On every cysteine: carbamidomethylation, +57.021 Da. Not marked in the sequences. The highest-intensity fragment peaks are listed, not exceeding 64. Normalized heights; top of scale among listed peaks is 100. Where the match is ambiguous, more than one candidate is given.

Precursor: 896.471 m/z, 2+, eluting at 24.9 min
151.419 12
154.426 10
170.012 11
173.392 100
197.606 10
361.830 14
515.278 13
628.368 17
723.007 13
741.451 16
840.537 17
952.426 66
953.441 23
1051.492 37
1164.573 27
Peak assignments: 952.426 y9+, 1051.492 y10+, 1164.573 y11+, 515.278 b5+, 628.368 b6+, 741.451 b7+
Call: GSLKEILVGPAHENDGR
Est. probability: 0.90
Modified residues: none; Chemical formula: C76H126N24O26; Theoretical neutral mass: 1790.9275 Da; Matched intensity: 45%; Backbone bonds with an ion: 4 of 16; Protein match: Putative oxidoreductase (FEAC_05060, A0A0D8FWX2); Species: Ferrimicrobium acidiphilum; Neutral mass: 1790.927 Da; Residues whose order the peaks leave open: G1-E5, G9-R17

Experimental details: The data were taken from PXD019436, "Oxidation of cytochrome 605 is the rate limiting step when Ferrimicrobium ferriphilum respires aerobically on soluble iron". The sample material stems from Ferrimicrobium acidiphilum DSM 19497. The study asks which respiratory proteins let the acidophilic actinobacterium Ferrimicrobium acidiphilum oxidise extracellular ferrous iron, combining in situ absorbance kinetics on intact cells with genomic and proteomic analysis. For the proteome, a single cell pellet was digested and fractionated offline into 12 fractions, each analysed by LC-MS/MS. Recorded for this sample: run type: fraction series; strain: DSM 19497; material: cells; fraction: basic reverse phase fraction 10. Digest: trypsin. Instrument: Orbitrap Fusion, HCD.